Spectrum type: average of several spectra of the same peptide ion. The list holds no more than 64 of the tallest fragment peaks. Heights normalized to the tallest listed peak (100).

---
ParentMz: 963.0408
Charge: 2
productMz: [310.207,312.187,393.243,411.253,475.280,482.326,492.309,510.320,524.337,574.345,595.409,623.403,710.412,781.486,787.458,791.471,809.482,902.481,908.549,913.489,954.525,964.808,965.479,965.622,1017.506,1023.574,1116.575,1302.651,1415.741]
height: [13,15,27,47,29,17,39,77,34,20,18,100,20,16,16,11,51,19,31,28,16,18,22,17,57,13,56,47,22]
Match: VPITVLWVDDNVVTQVK
Conf.: 99%
Chemical formula: C89H145N21O26; Calculated mass: 1924.0670 Da; Cleavages seen: 11 of 16; Residues the ladder does not order: P2-I3, N11-V12, T14-K17
Explained peaks:
  623.403 b6
  510.320 b5
  1017.506 y9
  1116.575 y10
  809.482 b7
  1302.651 y11
  411.253 b4
  492.309 b5-H2O
  524.337 internal-PITVL
  908.549 b8
  475.280 y4
  913.489 y16++
  393.243 b4-H2O
  1415.741 y12
  574.345 y5
  710.412 internal-PITVLW
  902.481 y8
  595.409 a6
  482.326 a5
  954.525 precursor-NH3++
  787.458 y7
  781.486 a7
  312.187 internal-PIT
  310.207 b3
  1023.574 b9
  791.471 b7-H2O

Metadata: The sample material stems from Zea mays. Fragmentation was carried out by CID.